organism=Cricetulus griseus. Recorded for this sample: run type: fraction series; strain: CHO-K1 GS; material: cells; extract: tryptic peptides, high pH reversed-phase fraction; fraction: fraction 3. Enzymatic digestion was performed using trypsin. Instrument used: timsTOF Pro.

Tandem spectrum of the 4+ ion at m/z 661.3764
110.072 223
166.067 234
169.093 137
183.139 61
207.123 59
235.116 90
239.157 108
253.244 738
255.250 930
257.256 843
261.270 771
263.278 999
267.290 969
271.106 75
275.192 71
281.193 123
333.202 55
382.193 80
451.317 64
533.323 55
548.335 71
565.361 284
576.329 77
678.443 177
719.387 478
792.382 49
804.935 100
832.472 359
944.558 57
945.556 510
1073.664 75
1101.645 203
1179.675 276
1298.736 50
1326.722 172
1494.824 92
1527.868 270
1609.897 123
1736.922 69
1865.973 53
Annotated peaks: 451.317 [y1 +K(tmtpro)] | 565.361 [y2 +N] | 678.443 [y3 +L] | 533.323 [b2 +(tmtpro)-LD] | 719.387 [b4 +GE] | 832.472 [b5 +I] | 945.556 [b6 +I] | 1179.675 [b8 +PH] | 1326.722 [b9 +F] | 1494.824 [b11 +PA] | 804.935 [b12^2+ +N] | 1736.922 [b13 +Q] | 1865.973 [b14 +E] | 548.335 [y2-NH3] | 1298.736 [y9-H2O] | 110.072 [immonium H]
Ranked matches: {"(tmtpro)-LDGEIIPHFPANQEVLNK(tmtpro)": "99%"}
Precursor error: +1.5 ppm
Bonds covered: 13 of 17
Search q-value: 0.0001
Neutral mass: 2641.476 Da
Residues the ladder does not order: L1-D2, G3-E4, P7-H8, P10-A11